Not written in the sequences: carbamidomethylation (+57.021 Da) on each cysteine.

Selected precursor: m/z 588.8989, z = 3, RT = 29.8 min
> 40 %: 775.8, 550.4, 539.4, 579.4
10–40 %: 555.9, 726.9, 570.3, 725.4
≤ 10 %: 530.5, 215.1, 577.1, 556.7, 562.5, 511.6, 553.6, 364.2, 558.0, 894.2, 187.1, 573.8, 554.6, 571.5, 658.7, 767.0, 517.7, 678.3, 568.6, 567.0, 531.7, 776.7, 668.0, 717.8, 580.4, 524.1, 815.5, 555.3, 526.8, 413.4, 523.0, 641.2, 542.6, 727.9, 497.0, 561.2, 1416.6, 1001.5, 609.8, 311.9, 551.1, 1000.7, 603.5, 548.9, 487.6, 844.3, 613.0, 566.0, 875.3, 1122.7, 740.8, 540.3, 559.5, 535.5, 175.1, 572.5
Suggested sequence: TLTDEVNS[+79.9663]PDS[+79.9663]DRR
Confidence: confident
Formula: C63H107N21O34P2; Share of listed intensity explained: 34%; Bond coverage: 6 of 13
Ion assignments: 775.8 = y12++, 726.9 = y12-H3PO4++, 725.4 = y11++, 215.1 = b2, 577.1 = b10++, 553.6 = y8++, 364.2 = y6-H3PO4++, 187.1 = a2, 658.7 = y10-H2O++, 767.0 = y12-H2O++, 517.7 = y12+++, 668.0 = y10++, 717.8 = b12++

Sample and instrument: The sample was prepared from Mus musculus. Sample conditions: run type: fraction series; material: testis; extract: phosphopeptides, SCX-IMAC enrichment; fraction: 6. Cleavage enzyme: trypsin. Instrument: LTQ Orbitrap (fragmentation by CID). MS2 resolution: low (0.5 m/z tolerance).